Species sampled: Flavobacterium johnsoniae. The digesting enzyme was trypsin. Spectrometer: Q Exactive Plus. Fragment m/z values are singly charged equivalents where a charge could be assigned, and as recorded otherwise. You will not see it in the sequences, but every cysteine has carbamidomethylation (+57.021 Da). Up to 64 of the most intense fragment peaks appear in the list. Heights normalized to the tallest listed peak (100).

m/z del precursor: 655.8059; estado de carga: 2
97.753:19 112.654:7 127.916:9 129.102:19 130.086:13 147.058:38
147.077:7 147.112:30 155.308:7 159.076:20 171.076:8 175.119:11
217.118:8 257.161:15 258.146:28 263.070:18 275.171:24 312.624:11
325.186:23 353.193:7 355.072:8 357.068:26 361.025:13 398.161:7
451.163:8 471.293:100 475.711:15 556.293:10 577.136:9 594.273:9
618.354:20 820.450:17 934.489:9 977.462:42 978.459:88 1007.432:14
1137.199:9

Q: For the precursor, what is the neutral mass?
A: Multiplying (m/z − 1.00728) by 2 gives a neutral mass of 1309.597 Da.

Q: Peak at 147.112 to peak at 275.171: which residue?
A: A residue mass of 128.059, that of glutamine (Q), matches the observed gap of 128.059.

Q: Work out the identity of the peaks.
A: 129.102: y_1-H2O, 130.086: y_1-NH3, 147.112: y_1, 257.161: y_2-H2O, 258.146: y_2-NH3, 263.070: b_2, 275.171: y_2, 325.186: int. PVQ, 471.293: y_4, 618.354: y_5, 820.450: y_7, 934.489: y_8

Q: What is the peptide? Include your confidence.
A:
1. M[Oxidation]DNNTTFPVQK, secure

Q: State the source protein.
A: Alpha-glucosidase (BKM63_21505, A0A1J7BN25), residues 307 to 317 (not unique: other genes encoding it, 1).